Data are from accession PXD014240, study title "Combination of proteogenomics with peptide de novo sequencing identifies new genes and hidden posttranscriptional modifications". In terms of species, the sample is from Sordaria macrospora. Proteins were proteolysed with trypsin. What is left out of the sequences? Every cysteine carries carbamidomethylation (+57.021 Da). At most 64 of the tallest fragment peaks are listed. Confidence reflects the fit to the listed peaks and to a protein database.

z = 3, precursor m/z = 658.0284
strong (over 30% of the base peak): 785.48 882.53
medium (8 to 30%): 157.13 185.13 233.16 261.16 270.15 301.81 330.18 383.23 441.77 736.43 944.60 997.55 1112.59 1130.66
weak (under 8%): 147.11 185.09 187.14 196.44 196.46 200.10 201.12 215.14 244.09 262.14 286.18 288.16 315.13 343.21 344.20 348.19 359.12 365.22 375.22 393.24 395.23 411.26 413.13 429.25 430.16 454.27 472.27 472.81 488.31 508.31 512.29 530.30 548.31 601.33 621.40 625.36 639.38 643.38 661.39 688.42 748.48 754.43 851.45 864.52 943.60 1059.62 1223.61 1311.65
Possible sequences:
- FLSVTLAQDDPPSLLLDK (confident)
Modifications: none; Calculated monoisotopic mass: 1971.0565 Da; Precursor error: +3.5 ppm; Bonds covered: 13 of 17; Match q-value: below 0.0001; Species: Sordaria macrospora
Peak assignments: [(147.11, "y1"), (157.13, "int LA-CO"), (185.09, "int PS"), (185.13, "int LA"), (187.14, "int TL-CO"), (200.10, "int AQ"), (201.12, "int LS"), (215.14, "int TL"), (233.16, "a2"), (244.09, "int QD"), (261.16, "b2"), (262.14, "y2"), (270.15, "int SVT-H2O"), (286.18, "int TLA"), (288.16, "int SVT"), (315.13, "int AQD"), (330.18, "b3-H2O"), (348.19, "b3"), (359.12, "int QDD"), (375.22, "y3"), (393.24, "y7++"), (395.23, "int PPSL"), (411.26, "int PSLL"), (429.25, "b4-H2O"), (430.16, "int AQDD"), (441.77, "y8++"), (488.31, "y4"), (508.31, "int PPSLL"), (530.30, "b5-H2O"), (548.31, "b5"), (621.40, "int PPSLLL"), (639.38, "int PSLLLD"), (643.38, "b6-H2O"), (661.39, "b6"), (688.42, "y6"), (785.48, "y7"), (864.52, "y8-H2O"), (882.53, "y8"), (997.55, "y9"), (1112.59, "y10"), (1223.61, "y11-NH3")]